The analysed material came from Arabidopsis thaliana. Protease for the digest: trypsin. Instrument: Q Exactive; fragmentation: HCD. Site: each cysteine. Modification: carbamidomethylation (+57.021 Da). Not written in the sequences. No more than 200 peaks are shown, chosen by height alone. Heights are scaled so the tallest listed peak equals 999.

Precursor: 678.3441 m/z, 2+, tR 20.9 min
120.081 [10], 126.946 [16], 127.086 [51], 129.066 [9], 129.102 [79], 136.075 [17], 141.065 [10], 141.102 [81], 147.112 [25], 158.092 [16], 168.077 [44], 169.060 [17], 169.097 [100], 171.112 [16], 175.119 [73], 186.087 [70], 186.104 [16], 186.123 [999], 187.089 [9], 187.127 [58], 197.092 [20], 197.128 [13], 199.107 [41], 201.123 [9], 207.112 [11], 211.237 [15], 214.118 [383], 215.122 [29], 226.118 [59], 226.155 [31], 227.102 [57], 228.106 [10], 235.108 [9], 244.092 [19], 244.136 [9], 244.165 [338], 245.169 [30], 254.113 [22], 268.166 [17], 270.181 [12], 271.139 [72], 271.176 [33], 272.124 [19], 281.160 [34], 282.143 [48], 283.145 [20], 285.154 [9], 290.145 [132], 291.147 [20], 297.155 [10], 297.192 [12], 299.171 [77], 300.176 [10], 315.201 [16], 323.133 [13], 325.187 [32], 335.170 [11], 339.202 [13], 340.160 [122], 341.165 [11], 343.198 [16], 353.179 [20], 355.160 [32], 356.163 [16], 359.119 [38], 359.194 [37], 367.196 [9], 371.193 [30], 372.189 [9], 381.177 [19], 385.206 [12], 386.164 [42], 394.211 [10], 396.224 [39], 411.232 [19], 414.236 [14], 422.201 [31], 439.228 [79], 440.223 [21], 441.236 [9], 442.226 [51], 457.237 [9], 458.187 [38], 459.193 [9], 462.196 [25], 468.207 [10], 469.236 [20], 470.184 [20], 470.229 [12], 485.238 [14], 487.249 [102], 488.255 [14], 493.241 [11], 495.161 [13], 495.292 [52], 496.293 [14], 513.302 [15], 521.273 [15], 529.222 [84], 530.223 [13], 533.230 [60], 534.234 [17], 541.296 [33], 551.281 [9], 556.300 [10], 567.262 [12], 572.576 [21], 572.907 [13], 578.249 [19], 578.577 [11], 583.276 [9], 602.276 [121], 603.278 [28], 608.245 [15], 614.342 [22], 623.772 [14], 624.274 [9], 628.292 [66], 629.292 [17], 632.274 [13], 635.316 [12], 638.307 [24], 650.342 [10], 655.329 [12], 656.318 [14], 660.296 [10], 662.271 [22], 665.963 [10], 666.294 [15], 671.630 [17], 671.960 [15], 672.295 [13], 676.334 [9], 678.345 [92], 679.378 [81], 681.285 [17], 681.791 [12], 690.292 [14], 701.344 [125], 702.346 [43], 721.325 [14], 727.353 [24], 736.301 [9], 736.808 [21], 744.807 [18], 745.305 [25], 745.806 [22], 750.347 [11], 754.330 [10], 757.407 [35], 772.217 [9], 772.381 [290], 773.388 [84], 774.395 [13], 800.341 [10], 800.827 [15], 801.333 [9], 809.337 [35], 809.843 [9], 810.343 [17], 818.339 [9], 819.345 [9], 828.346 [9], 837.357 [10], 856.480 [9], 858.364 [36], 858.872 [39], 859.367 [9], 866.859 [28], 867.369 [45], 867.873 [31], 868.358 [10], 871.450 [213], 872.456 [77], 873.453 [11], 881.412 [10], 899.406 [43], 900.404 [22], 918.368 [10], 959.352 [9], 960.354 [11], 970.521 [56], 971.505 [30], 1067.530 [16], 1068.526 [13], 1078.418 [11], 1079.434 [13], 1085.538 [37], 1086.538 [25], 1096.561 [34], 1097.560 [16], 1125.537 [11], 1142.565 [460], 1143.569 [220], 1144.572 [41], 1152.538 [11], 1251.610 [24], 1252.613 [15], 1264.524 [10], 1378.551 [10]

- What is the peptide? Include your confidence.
  NVGS(+27.99)VVAVDQDPK
Assignment confidence: 90%

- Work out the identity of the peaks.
  y1-H2O = 129.10; y1 = 147.11; internal VA = 171.11; a2 = 186.12; a2 iso1 = 187.13; b2-NH3 = 197.09; b2 = 214.12; b2 iso1 = 215.12; y2-H2O = 226.16; internal DQ = 244.09; y2 = 244.17; y2 iso1 = 245.17; b3-NH3 = 254.11; internal VVA = 270.18; b3 = 271.14; internal VGS(+27.99) = 272.12; internal DQD = 359.12; y3 = 359.19; internal VGS(+27.99)V = 371.19; internal S(+27.99)VVA = 385.21; b4 = 386.16; a5 = 457.24; internal VDQD = 458.19; internal VDQD iso1 = 459.19; b5-NH3 = 468.21; y4-H2O = 469.24; b5 = 485.24; y4 = 487.25; y4 iso1 = 488.26; y5 = 602.28; y5 iso1 = 603.28; b7-NH3 = 638.31; precursor^2 = 678.35; y6 = 701.34; y6 iso1 = 702.35; y7 = 772.38; y7 iso1 = 773.39; y7 iso2 = 774.40; y8 = 871.45; y8 iso1 = 872.46; y8 iso2 = 873.45; y9 = 970.52; y10-H2O = 1067.53; y10-H2O iso1 = 1068.53; y10 = 1085.54; y10 iso1 = 1086.54; y11-NH3 = 1125.54; y11 = 1142.57; y11 iso1 = 1143.57; y11 iso2 = 1144.57

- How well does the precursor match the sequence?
  The calculated m/z equals 678.3437; accordingly, the error equals +0.6 ppm.

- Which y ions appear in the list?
  y1, y2, y3, y4, y5, y6, y7, y8, y9, y10 and y11.